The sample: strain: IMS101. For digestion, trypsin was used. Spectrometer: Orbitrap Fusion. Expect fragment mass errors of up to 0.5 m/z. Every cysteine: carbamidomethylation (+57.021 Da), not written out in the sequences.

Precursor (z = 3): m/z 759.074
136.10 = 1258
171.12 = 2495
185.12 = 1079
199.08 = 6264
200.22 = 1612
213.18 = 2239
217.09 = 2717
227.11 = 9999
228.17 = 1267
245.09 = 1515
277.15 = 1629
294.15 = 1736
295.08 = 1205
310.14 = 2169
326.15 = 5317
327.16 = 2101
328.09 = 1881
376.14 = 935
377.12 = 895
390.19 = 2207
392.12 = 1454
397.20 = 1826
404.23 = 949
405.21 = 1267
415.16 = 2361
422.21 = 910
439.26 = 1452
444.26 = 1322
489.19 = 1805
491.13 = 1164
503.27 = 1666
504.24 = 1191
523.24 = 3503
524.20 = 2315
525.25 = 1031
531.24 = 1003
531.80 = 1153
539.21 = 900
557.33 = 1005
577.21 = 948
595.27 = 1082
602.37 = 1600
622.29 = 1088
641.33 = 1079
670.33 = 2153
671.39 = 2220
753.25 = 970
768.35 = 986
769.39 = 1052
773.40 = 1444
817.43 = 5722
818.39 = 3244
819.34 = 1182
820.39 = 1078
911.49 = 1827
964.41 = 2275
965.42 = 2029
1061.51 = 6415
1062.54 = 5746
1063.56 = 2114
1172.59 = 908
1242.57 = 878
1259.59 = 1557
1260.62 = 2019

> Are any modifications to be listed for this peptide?
None.

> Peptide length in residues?
It contains 19 residues.

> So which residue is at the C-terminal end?
It is lysine (K).

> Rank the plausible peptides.
ILVLYPETSPTPFFFTQFK
Reliability: 0.99

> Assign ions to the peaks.
Imm-Y = 136.10; a2 = 199.08; b2 = 227.11; y2-NH3 = 277.15; y2 = 294.15; b3 = 326.15; y3-H2O = 404.23; y3-NH3 = 405.21; y3 = 422.21; b4 = 439.26; y4 = 523.24; y8²⁺ = 531.24; b10²⁺ = 557.33; b5 = 602.37; y5 = 670.33; a6 = 671.39; parent-H2O³⁺ = 753.25; y6 = 817.43; y6 M+1 = 818.39; b8-H2O = 911.49; y7 = 964.41; y8 = 1061.51; y10-NH3 = 1242.57; y10 = 1259.59

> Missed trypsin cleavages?
No, none.

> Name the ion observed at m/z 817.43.
The peak at m/z 817.43 is the ion y6, which here means the last 6 residues (FFTQFK), charge 1+.